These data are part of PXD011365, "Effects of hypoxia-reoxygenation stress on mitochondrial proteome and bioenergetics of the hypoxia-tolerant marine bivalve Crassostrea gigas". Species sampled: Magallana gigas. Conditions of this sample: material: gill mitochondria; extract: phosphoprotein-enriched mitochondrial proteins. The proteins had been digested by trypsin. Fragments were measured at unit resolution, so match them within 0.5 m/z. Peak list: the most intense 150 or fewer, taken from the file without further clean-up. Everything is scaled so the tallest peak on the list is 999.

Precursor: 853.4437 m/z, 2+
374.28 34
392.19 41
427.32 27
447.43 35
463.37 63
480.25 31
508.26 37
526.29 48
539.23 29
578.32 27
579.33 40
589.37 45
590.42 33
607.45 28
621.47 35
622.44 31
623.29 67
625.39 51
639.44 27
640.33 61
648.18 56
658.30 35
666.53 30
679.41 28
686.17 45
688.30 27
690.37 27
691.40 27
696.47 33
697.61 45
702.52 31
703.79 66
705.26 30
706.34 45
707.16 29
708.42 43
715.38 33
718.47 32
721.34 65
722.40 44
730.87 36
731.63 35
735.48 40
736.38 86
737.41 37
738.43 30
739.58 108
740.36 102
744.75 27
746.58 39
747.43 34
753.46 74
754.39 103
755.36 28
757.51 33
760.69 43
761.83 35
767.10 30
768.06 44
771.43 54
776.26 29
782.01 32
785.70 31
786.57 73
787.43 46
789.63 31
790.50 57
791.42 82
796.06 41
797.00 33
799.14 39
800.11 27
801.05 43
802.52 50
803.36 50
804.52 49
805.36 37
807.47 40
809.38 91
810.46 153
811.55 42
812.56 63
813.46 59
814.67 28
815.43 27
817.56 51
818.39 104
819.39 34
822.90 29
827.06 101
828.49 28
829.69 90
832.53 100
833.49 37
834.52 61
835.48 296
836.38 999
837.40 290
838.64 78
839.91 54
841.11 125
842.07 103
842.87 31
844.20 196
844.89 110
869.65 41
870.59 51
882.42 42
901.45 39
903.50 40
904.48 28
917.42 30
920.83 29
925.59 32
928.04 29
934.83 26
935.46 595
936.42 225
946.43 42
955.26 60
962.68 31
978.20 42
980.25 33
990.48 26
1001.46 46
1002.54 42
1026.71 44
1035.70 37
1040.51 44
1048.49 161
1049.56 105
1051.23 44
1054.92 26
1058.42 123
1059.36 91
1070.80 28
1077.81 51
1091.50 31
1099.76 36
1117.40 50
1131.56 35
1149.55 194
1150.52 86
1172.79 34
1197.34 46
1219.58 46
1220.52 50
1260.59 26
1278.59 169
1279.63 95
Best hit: LNSIETIVPYEYHK (confident)
Modifications: none
Formula: C79H120N18O24
Explained intensity: 35%
Bonds covered: 5 of 13
Protein match: Transmembrane 9 superfamily member (CGI_10008014, K1P7L5)
Species: Magallana gigas
Observed mass: 1704.873 Da
Peak annotations: b5-H2O 539.23 | b6-H2O 640.33 | b6 658.30 | y5-H2O 721.34 | b7-NH3 754.39 | b7-NH3 13C 755.36 | b7 771.43 | y6-H2O 818.39 | y6 836.38 | y6 13C 837.40 | y7-H2O 917.42 | y7 935.46 | y7 13C 936.42 | y8 1048.49 | y8 13C 1049.56 | y9-H2O 1131.56 | y9 1149.55 | y9 13C 1150.52 | y10-H2O 1260.59 | y10 1278.59 | y10 13C 1279.63